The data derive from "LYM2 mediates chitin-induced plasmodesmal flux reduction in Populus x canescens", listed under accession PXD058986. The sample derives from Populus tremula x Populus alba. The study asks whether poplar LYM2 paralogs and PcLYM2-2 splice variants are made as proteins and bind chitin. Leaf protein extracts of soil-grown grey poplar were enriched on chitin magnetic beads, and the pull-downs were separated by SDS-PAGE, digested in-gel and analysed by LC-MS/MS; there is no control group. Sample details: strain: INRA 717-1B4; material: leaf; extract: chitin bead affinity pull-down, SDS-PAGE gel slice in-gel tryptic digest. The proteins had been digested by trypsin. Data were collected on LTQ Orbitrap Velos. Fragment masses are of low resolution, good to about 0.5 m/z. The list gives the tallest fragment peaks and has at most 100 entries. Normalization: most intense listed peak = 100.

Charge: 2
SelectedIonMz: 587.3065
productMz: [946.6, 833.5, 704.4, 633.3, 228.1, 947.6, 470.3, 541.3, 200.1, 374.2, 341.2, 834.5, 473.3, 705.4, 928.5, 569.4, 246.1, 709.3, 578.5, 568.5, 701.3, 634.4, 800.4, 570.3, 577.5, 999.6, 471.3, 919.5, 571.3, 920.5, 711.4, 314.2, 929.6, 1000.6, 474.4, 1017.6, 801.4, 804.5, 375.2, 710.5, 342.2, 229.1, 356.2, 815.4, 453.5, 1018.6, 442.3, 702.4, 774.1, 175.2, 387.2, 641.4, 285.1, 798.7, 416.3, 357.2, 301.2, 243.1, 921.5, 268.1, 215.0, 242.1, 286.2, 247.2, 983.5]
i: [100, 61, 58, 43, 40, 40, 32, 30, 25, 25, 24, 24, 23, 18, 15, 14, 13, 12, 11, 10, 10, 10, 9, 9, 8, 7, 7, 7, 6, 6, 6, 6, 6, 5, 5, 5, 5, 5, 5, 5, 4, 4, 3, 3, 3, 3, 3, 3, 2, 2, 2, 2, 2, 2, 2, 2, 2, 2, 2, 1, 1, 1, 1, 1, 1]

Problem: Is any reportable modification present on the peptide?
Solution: Modified: yes (carbamidomethylation on the N-terminus and carbamidomethylation on C6).

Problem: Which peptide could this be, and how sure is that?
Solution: [Carbamidomethyl]-VALEAC[Carbamidomethyl]VQAR
Confidence in the match: 0.85
Also possible: n/a

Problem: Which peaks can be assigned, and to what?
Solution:
y1: 175.2
y2: 246.1
y3: 374.2
y4: 473.3
y5: 633.3
y6: 704.4
y7: 833.5
y8: 946.6
y9: 1017.6
b2: 228.1
b3: 341.2
b4: 470.3
b5: 541.3
b6: 701.3
b7: 800.4
b8: 928.5
y3-H2O: 356.2
y7-H2O: 815.4
a2: 200.1
a4: 442.3
prec-H2O++: 578.5
y3 M+1: 375.2
b4 M+1: 471.3
y4 M+1: 474.4
y5 M+1: 634.4
b6 M+1: 702.4
y6 M+1: 705.4
b7 M+1: 801.4
y7 M+1: 834.5
y8 M+1: 947.6
y9 M+1: 1018.6

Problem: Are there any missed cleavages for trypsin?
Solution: No missed cleavages.

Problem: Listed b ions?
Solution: b2, b3, b4, b5, b6, b7 and b8.

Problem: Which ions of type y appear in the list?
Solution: y1, y2, y3, y4, y5, y6, y7, y8 and y9.